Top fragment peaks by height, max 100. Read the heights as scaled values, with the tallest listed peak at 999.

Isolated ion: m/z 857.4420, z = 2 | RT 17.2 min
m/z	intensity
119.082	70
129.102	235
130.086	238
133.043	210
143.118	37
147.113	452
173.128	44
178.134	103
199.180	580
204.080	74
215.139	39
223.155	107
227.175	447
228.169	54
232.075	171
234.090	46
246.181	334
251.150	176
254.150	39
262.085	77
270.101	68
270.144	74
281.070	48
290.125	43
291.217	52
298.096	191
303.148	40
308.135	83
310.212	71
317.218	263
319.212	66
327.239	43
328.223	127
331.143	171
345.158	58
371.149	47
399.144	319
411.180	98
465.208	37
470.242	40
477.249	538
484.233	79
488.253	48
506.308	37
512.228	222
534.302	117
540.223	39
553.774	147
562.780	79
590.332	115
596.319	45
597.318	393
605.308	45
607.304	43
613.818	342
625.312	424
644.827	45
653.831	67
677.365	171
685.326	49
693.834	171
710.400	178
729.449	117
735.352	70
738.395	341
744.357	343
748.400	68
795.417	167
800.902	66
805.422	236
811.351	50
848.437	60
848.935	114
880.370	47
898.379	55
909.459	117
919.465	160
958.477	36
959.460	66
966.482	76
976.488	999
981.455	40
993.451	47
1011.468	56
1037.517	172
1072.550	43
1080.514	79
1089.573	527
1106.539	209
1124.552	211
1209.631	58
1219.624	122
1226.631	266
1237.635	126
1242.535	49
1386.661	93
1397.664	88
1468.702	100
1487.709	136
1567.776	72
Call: LITC[Carbamidomethyl]HLGNGASIC[Carbamidomethyl]AVK (prob. 0.99)
Modified residues: carbamidomethylation on C4 and carbamidomethylation on C13
Molecular formula: C72H124N22O22S2
Mass error: -0.4 ppm
Matched intensity: 88%
Protein match: Acetate kinase (ackA, O52594)
Location: 204-219
Species: Acetivibrio thermocellus
Assigned peaks: y1-H2O at 129.102 | y1-NH3 at 130.086 | immonium C(cam) at 133.043 | y1 at 147.113 | a2 at 199.180 | int C[Carbamidomethyl]A-CO at 204.080 | int IT at 215.139 | int HL-CO at 223.155 | b2 at 227.175 | y2-H2O at 228.169 | int C[Carbamidomethyl]A at 232.075 | int TC[Carbamidomethyl]-CO at 234.090 | y2 at 246.181 | int HL at 251.150 | int TC[Carbamidomethyl] at 262.085 | int C[Carbamidomethyl]H-CO at 270.101 | int C[Carbamidomethyl]H at 298.096 | b3-H2O at 310.212 | y3 at 317.218 | b3 at 328.223 | int C[Carbamidomethyl]AV at 331.143 | int IC[Carbamidomethyl]A at 345.158 | int TC[Carbamidomethyl]H at 399.144 | int C[Carbamidomethyl]HL at 411.180 | b4-H2O at 470.242 | y4 at 477.249 | b4 at 488.253 | int ITC[Carbamidomethyl]H at 512.228 | b11-H2O++ at 553.774 | b11++ at 562.780 | y5 at 590.332 | a5 at 597.318 | y12-NH3++ at 605.308 | b5-H2O at 607.304 | y12++ at 613.818 | b5 at 625.312 | y6 at 677.365 | y13-NH3++ at 685.326 | y13++ at 693.834 | a6 at 710.400 | y14-H2O++ at 735.352 | b6 at 738.395 | y14++ at 744.357 | y7 at 748.400 | b7 at 795.417 | y15++ at 800.902 | y8 at 805.422 | prec-H2O++ at 848.437 | prec-NH3++ at 848.935 | b8 at 909.459 | y9 at 919.465 | y10-H2O at 958.477 | y10-NH3 at 959.460 | b9 at 966.482 | y10 at 976.488 | b10 at 1037.517 | y11-NH3 at 1072.550 | y11 at 1089.573 | b11-H2O at 1106.539 | b11 at 1124.552 | a12 at 1209.631 | b12-H2O at 1219.624 | y12 at 1226.631 | b12 at 1237.635 | y13 at 1386.661 | b13 at 1397.664 | b14 at 1468.702 | y14 at 1487.709 | b15 at 1567.776

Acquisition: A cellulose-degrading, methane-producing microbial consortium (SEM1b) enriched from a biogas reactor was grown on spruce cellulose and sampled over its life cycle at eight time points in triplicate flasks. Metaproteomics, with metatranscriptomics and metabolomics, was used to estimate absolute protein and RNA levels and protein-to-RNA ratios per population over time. Sample details: organism: SEM1b microbial consortium (Ruminiclostridium thermocellum, Coprothermobacter proteolyticus, Methanothermobacter thermautotrophicus and others); material: cells from culture; medium: spruce cellulose medium; time: 13 h. Digestion enzyme: trypsin. Mass spectrometer Q Exactive, fragmentation HCD.